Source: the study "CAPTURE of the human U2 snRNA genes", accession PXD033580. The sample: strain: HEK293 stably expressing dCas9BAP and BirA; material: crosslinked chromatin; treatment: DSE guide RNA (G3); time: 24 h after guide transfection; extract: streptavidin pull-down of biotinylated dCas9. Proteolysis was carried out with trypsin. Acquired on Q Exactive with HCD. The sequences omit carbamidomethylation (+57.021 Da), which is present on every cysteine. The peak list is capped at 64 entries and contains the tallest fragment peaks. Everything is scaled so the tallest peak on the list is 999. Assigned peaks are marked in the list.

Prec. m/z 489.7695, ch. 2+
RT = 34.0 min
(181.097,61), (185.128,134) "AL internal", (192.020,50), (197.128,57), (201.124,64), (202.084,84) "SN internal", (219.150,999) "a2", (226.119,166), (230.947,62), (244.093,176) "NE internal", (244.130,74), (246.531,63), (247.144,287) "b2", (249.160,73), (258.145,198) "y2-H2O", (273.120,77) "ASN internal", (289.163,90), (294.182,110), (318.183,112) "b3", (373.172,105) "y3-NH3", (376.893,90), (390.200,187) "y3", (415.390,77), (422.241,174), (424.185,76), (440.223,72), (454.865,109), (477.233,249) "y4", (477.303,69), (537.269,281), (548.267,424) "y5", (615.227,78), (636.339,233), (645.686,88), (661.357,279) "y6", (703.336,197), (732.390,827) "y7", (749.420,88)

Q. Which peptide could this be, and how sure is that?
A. FVALASNEK
Probability correct: 0.99

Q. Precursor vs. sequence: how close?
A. The calculated value is m/z 489.7664, and the resulting error is +6.4 ppm.

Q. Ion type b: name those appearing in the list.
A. b2 and b3.

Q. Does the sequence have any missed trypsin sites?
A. None present.

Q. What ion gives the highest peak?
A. m/z 219.150 is labelled a2, which refers to the first 2 residues (FV), charge 1+, minus CO.